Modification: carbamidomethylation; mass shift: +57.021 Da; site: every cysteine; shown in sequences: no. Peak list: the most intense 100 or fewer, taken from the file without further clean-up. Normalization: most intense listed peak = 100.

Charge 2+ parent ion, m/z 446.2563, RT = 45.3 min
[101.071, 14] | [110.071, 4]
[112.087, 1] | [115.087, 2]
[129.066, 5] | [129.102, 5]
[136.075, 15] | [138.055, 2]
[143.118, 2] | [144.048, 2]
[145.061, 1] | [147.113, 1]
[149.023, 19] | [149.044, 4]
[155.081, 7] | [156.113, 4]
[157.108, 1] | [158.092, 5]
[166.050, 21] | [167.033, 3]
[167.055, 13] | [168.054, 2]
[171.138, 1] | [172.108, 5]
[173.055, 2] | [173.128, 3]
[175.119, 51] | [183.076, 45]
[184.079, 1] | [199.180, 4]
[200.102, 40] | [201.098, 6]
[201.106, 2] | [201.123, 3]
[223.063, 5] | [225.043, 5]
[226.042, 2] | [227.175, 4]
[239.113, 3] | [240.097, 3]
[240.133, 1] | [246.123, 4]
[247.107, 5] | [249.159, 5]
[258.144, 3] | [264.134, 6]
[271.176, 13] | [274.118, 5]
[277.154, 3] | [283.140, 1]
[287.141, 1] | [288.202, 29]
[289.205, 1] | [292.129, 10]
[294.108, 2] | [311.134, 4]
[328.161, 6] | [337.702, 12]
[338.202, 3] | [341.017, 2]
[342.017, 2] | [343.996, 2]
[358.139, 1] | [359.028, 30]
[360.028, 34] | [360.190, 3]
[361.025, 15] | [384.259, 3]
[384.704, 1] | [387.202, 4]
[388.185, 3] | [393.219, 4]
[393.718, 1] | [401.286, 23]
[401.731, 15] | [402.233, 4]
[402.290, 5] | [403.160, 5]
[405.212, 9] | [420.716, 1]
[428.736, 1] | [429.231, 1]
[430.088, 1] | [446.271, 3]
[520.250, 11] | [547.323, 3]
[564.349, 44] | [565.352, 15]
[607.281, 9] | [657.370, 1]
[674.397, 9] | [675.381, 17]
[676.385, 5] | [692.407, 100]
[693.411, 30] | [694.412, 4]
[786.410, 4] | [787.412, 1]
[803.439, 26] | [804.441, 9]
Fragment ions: 175.119 y1 +R, 288.202 y2 +I, 401.286 y3 +I, 564.349 y4 +Y, 692.407 y5 +Q, 200.102 b2 +AQ, 328.161 b3 +Q, 157.108 y1-H2O, 158.092 y1-NH3, 271.176 y2-NH3, 384.259 y3-NH3, 547.323 y4-NH3, 675.381 y5-NH3, 803.439 y6-NH3, 183.076 b2-NH3, 311.134 b3-NH3, 172.108 a2, 199.180 internal II-CO, 227.175 internal II, 249.159 internal YI-CO, 264.134 internal QY-CO, 277.154 internal YI, 292.129 internal QY, 405.212 internal QYI, 101.071 imm Q, 112.087 imm R-NH3, 136.075 imm Y, 184.079 b2-NH3 iso1, 201.106 b2 iso1, 289.205 y2 iso1, 402.290 y3 iso1, 565.352 y4 iso1, 676.385 y5-NH3 iso1, 693.411 y5 iso1, 694.412 y5 iso2, 804.441 y6-NH3 iso1
Assignment: AQQYIIR (prob. 0.99)
Calculated monoisotopic mass: 890.4974 Da; Error: +0.7 ppm; Matched intensity: 63%; Cleavages seen: 5 of 6; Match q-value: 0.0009; Order taken from the database: A1-Q2

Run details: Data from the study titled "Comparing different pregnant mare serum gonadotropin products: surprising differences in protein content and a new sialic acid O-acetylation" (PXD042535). Taxon: Equus caballus. The sample: material: pregnant mare serum gonadotropin product; product: company D. Proteins were subjected to digestion with trypsin. Instrument | Q Exactive.